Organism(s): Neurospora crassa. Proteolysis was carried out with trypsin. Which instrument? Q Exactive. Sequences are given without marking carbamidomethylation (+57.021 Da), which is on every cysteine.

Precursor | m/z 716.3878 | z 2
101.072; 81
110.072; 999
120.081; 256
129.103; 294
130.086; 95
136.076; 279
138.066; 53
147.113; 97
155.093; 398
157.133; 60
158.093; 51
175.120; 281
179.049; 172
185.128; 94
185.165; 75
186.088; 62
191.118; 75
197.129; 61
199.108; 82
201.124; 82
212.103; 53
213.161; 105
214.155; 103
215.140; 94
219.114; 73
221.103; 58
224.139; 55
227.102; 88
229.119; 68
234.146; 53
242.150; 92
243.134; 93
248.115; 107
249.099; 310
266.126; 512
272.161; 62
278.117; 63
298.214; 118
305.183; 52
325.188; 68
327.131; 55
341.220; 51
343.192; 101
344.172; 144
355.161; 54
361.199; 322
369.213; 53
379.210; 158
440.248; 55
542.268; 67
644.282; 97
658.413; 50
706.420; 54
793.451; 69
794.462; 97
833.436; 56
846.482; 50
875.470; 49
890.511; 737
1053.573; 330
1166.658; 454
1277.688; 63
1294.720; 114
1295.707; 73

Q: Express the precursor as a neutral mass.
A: With 1.00728 as the proton mass, (m/z − 1.00728) × 2 = 1430.761 Da.

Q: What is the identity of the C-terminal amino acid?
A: Arginine [R].

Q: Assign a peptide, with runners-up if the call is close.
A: HQLYPSALALYR, 0.99

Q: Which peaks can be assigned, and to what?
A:
m/z 175.120: y1
m/z 706.420: y6
m/z 793.451: y7
m/z 890.511: y8
m/z 1053.573: y9
m/z 1166.658: y10
m/z 1294.720: y11
m/z 266.126: b2
m/z 379.210: b3
m/z 542.268: b4
m/z 158.093: y1-NH3
m/z 1277.688: y11-NH3
m/z 248.115: b2-H2O
m/z 249.099: b2-NH3
m/z 361.199: b3-H2O
m/z 157.133: int(AL-CO)
m/z 185.128: int(AL)
m/z 214.155: int(QL-CO)
m/z 242.150: int(QL)
m/z 272.161: int(SAL)
m/z 298.214: int(LAL)
m/z 369.213: int(PSAL)
m/z 440.248: int(PSALA)
m/z 101.072: imm. Q
m/z 110.072: imm. H
m/z 136.076: imm. Y

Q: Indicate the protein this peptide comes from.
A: Elongator complex protein 1 (NCU01486, V5INF5), residues 954 to 965.

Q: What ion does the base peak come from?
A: It is imm. H at m/z 110.072: the immonium ion of histidine.

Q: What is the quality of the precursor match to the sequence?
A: The m/z should be 716.3908 in theory, so the error is -4.2 ppm.